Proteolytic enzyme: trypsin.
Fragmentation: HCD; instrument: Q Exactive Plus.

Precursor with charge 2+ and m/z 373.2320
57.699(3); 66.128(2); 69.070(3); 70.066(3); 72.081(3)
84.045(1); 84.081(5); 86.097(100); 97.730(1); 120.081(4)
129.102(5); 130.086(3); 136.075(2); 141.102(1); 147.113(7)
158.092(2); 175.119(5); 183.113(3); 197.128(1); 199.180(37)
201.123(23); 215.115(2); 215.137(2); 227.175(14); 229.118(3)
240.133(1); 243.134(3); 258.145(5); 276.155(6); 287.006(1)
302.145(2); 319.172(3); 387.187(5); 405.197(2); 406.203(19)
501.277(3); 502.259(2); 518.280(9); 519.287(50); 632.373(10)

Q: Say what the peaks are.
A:
175.119  y1 +R
319.172  y3 +SG
406.203  y4 +S
519.287  y5 +L
632.373  y6 +L
227.175  b2 +IL
158.092  y1-NH3
215.115  y2-NH3
302.145  y3-NH3
501.277  y5-H2O
502.259  y5-NH3
199.180  a2
183.113  LS-H2O internal
201.123  LS internal
86.097  Imm-L/I

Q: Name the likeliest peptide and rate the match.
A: ILLSSGR
Confidence in the match: 0.99

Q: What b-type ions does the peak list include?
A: b2.

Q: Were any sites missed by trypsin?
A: No missed cleavages.

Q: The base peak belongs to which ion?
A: You are looking at Imm-L/I at m/z 86.097, which corresponds to the immonium ion of leucine or isoleucine.

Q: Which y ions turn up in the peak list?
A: y1, y3, y4, y5 and y6.